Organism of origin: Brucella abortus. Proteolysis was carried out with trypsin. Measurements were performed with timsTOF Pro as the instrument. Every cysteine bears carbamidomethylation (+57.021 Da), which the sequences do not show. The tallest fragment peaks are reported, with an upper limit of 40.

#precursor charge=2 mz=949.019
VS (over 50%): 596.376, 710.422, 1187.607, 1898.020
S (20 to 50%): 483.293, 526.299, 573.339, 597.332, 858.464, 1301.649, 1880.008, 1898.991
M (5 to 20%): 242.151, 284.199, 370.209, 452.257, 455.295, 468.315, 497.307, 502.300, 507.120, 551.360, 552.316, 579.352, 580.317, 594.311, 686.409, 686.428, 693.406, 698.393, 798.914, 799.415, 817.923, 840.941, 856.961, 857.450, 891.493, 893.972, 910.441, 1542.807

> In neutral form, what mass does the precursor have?
1896.023 Da. Working: subtract the proton mass 1.00728 from the m/z, then multiply by 2.

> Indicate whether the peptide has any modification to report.
None.

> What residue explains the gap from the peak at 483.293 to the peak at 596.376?
Gap: 113.083 | Match: leucine or isoleucine (L/I) | Residue mass: 113.084

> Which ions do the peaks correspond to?
ion	m/z
y5	502.300
y6	573.339
y7	686.428
y9	858.464
y12	1187.607
y12^2+	594.311
y13	1301.649
y15	1542.807
y17^2+	856.961
b3	284.199
b5	483.293
b6	596.376
b7	710.422
y16-NH3^2+	798.914
b6-NH3	579.352
b7-NH3	693.406
b9-NH3	891.493
int. QL	242.151
int. AVAQ	370.209
y16-NH3^2+ iso1	799.415

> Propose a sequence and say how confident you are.
IAVAQLNPTMGDIAGNLAK (almost certain)

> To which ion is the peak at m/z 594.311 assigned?
mz=594.311; ion=y12^2+; description=the last 12 residues (PTMGDIAGNLAK), charge 2+

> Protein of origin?
Glutamine-dependent NAD(+) synthetase (nadE, Q57DB4), residues 4 to 22.